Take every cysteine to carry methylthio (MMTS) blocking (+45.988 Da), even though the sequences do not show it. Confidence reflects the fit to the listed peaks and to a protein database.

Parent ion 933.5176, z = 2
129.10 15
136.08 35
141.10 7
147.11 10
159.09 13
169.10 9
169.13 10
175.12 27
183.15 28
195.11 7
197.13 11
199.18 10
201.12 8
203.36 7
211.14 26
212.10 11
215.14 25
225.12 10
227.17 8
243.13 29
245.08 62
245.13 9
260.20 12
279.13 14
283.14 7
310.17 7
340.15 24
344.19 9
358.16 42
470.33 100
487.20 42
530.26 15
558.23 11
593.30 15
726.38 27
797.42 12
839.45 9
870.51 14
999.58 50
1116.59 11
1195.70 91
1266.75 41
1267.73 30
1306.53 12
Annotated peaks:
y1 +K 147.11
y2 +I 260.20
y4 +PI 470.33
y9 999.58
y11 +PV 1195.70
y12 +A 1266.75
b2 +EL 243.13
b3 +D 358.16
b4 +E 487.20
y1-H2O 129.10
b2-H2O 225.12
b3-H2O 340.15
a2 215.14
int. AP-CO 141.10
int. AP 169.10
int. PV-CO 169.13
int. PI-CO 183.15
int. PV 197.13
int. II-CO 199.18
int. PI 211.14
int. II 227.17
int. DE 245.08
int. FVP 344.19
int. PDAFV 530.26
Top hit: ELDEIAPVPDAFVPIIK (99%)
Modifications: none; Monoisotopic mass: 1865.0186 Da; Mass error: +1.1 ppm; Explained intensity: 70%; Cleavages seen: 9 of 16; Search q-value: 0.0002; Protein's organism: Saccharomyces cerevisiae; Neutral mass: 1865.021 Da; Stretches of unproven order: E1-L2, P7-V8, P9-V13, P14-I15

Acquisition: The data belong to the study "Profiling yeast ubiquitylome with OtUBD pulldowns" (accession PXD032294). The sample was taken from Saccharomyces cerevisiae. Conditions of this sample: material: whole cell lysate, affinity pulldown eluate; medium: YPD; time: mid-exponential phase. Protease used: trypsin. Note that the instrument was Q Exactive.